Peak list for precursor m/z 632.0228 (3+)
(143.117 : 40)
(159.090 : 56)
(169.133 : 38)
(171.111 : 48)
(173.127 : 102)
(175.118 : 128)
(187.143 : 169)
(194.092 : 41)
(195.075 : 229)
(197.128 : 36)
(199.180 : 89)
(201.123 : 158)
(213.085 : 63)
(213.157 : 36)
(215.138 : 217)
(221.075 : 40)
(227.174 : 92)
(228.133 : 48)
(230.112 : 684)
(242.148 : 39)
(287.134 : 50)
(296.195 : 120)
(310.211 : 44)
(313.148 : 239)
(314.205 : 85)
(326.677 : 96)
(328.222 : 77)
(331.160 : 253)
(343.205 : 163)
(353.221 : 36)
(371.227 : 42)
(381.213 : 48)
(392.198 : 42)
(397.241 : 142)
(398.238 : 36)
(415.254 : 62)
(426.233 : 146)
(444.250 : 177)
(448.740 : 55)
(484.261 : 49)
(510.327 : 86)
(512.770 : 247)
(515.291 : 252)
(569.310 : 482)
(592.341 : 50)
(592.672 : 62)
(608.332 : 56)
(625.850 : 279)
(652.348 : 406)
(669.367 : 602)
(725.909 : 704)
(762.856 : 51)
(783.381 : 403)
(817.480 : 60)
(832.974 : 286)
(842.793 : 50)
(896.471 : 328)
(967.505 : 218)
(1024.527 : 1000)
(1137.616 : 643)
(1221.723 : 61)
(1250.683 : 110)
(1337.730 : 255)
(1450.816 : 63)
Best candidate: TQTILSILGAIMHATPAR
Est. probability: 99%
Molecular formula: C83H144N24O24S | Precursor mass error: -2.1 ppm | Share of listed intensity explained: 88% | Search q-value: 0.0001 | Residues the ladder does not order: T1-Q2, P16-A17
Assigned peaks: {"143.117": "LG-CO internal", "171.111": "LG internal", "173.127": "LS-CO internal", "175.118": "y1", "187.143": "TI-CO internal", "197.128": "TI-H2O internal", "199.180": "IL-CO internal", "201.123": "LS internal", "213.085": "b2-NH3", "215.138": "TI internal", "227.174": "IL internal", "230.112": "b2", "242.148": "LGA internal", "296.195": "ILS-H2O internal", "310.211": "TIL-H2O internal", "313.148": "b3-H2O", "314.205": "ILS internal", "326.677": "y6²⁺", "328.222": "TIL internal", "331.160": "b3", "343.205": "y3", "371.227": "SILG internal", "392.198": "y7²⁺", "415.254": "TILS internal", "426.233": "b4-H2O", "444.250": "b4", "448.740": "y8²⁺", "484.261": "y9²⁺", "512.770": "y10²⁺", "515.291": "y5", "569.310": "y11²⁺", "625.850": "y12²⁺", "652.348": "y6", "669.367": "y13²⁺", "725.909": "b14²⁺", "783.381": "y7", "832.974": "y16²⁺", "896.471": "y8", "967.505": "y9", "1024.527": "y10", "1137.616": "y11", "1250.683": "y12", "1337.730": "y13", "1450.816": "b14"}

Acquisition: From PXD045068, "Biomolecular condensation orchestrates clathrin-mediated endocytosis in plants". Source species: Arabidopsis thaliana. Sample conditions: strain: PSB-D; material: cell suspension culture. enzyme=trypsin. What were the spectra measured on? Q Exactive.